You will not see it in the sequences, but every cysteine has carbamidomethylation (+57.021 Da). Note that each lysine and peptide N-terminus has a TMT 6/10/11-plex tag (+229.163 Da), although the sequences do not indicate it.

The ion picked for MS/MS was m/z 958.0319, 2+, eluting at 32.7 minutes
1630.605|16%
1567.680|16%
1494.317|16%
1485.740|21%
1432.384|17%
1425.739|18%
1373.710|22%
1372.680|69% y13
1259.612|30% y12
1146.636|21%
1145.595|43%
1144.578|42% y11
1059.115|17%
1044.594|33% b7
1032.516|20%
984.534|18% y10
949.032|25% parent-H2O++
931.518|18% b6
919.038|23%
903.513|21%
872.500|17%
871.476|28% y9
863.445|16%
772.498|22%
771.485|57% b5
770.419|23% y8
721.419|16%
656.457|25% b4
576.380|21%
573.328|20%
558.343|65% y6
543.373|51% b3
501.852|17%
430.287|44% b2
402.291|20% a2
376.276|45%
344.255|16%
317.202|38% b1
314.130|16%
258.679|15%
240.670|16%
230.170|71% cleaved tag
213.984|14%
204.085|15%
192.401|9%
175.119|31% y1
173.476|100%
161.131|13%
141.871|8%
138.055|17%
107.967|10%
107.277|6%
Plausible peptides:
1. SLILDCLTPDVAAAAR [very high, 99%]
Mods: only the fixed ones | Calculated monoisotopic mass: 1914.0447 Da | Error: +2.4 ppm | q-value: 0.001 | Measured neutral mass: 1914.049 Da | Order not fixed by the main ion series: P9-D10, V11-A15

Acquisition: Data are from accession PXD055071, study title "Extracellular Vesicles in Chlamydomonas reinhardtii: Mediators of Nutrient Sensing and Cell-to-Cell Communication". The analysed material came from Chlamydomonas reinhardtii. Experimental condition: material: extracellular vesicles from culture medium. Proteins were digested with trypsin. MS/MS on Orbitrap Fusion, fragmentation by HCD.